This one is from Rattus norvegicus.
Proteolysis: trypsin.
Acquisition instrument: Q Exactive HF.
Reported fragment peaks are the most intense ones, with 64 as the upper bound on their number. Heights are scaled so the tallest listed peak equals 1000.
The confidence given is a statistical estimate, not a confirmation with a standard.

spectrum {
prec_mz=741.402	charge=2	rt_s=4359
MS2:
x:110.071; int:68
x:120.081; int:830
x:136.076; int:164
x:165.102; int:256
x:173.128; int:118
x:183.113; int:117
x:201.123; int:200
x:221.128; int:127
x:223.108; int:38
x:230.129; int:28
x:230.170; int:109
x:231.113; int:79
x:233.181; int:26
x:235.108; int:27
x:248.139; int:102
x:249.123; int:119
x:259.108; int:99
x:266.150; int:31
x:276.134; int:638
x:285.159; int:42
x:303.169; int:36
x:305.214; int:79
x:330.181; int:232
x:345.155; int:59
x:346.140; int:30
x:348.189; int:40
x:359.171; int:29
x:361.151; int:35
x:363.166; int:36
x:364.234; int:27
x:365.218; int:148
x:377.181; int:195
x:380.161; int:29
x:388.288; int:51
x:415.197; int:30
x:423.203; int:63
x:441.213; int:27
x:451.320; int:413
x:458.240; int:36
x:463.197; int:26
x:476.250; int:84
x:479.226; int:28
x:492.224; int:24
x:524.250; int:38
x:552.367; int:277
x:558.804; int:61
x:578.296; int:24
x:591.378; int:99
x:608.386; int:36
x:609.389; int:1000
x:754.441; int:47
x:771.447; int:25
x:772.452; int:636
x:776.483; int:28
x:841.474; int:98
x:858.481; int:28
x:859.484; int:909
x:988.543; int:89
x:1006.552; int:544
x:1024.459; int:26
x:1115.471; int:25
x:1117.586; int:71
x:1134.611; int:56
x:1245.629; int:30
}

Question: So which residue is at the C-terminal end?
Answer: Lysine (K)

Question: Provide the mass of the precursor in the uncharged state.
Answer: 1480.789 Da, the result of (m/z minus 1.00728) times 2.

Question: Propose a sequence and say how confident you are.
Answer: VTFQFSYGTK[TMTpro] (near certain, 99%)

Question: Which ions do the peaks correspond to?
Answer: [(120.081, "imm F"), (136.076, "imm Y"), (173.128, "a2"), (183.113, "b2-H2O"), (201.123, "b2"), (221.128, "TF-CO internal"), (231.113, "TF-H2O internal"), (235.108, "FS internal"), (248.139, "FQ-CO internal"), (249.123, "TF internal"), (276.134, "FQ internal"), (305.214, "whole tag"), (330.181, "b3-H2O"), (345.155, "QFS-H2O internal"), (348.189, "b3"), (359.171, "TFQ-H2O internal"), (363.166, "QFS internal"), (377.181, "TFQ internal"), (423.203, "FQF internal"), (451.320, "y1"), (458.240, "b4-H2O"), (476.250, "b4"), (524.250, "TFQF internal"), (552.367, "y2"), (558.804, "y7-H2O++"), (591.378, "y3-H2O"), (609.389, "y3"), (754.441, "y4-H2O"), (772.452, "y4"), (841.474, "y5-H2O"), (859.484, "y5"), (988.543, "y6-H2O"), (1006.552, "y6"), (1117.586, "y7-NH3"), (1134.611, "y7")]

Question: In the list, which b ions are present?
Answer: b2, b3 and b4.